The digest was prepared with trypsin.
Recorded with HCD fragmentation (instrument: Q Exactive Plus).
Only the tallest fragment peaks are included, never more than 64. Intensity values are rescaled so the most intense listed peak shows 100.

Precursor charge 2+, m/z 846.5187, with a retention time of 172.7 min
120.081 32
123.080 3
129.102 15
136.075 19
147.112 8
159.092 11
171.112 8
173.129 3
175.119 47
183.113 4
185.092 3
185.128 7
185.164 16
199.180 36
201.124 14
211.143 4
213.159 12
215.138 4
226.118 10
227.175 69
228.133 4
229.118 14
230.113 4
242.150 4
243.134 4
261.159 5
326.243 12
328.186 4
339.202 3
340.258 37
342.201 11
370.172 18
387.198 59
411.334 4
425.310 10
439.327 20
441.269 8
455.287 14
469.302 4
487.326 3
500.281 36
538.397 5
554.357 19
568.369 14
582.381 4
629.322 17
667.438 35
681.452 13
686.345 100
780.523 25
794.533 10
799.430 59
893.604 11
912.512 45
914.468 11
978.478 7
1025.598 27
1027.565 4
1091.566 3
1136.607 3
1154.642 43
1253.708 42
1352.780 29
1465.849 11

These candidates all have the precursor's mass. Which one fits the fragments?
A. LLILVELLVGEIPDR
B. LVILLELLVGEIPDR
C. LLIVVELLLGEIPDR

Which one? C, LLIVVELLLGEIPDR.

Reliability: very high, 99%
Fragment ions: y6 (686.345); b2 (227.175); y3 (387.198); y7 (799.430); y1 (175.119); y8 (912.512); y10 (1154.642); y11 (1253.708); b3 (340.258); a2 (199.180); y4 (500.281); b6 (667.438); y12 (1352.780); y9 (1025.598); b7 (780.523); b4 (439.327); y3-NH3 (370.172); y5 (629.322); IV-CO internal (185.164); VE-CO internal (201.124); VELL internal (455.287); VE internal (229.118); LIV internal (326.243); IV internal (213.159); b8 (893.604); y13 (1465.849); VEL internal (342.201); LIVV internal (425.310); LG internal (171.112); IVVE internal (441.269); b5 (538.397); ELLL internal (469.302); EL internal (243.134); IP internal (211.143); VVE internal (328.186); a4 (411.334); EL-CO internal (215.138)